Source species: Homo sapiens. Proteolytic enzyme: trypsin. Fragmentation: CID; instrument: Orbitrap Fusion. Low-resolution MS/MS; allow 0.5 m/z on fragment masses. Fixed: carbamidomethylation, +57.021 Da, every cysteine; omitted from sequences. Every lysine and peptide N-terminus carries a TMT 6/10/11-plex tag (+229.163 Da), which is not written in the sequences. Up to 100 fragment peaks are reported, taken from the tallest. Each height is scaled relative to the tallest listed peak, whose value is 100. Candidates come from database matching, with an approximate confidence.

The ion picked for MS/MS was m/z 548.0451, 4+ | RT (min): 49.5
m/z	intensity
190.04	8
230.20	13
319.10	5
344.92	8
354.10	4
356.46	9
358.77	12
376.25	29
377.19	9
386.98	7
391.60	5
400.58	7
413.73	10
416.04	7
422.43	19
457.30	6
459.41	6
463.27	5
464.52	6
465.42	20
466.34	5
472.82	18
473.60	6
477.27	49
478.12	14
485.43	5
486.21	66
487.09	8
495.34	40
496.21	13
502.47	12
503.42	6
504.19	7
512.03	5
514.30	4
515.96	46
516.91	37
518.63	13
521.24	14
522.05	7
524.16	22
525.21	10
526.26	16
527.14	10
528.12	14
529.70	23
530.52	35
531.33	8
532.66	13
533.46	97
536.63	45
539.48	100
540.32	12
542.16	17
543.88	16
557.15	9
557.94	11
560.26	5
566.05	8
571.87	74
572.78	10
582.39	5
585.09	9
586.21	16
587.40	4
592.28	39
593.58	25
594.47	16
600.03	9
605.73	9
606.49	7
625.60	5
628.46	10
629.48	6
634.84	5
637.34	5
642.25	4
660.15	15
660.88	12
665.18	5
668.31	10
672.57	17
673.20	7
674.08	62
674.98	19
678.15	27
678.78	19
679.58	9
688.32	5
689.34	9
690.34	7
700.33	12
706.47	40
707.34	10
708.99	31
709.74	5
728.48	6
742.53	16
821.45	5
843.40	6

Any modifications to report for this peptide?
No, none to report.

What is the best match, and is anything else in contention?
KENVEQCHNDTK
Estimated probability: 0.99

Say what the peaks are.
  358.77 b2++
  376.25 y1
  377.19 y1 isotope
  465.42 b4++
  477.27 y2
  478.12 y2 isotope
  495.34 b8+++
  502.47 y6++
  533.46 b9+++
  571.87 b10+++
  592.28 y3
  674.08 b7++
  689.34 y4-NH3
  706.47 y4
  707.34 y4 isotope
  742.53 b8++
  843.40 y5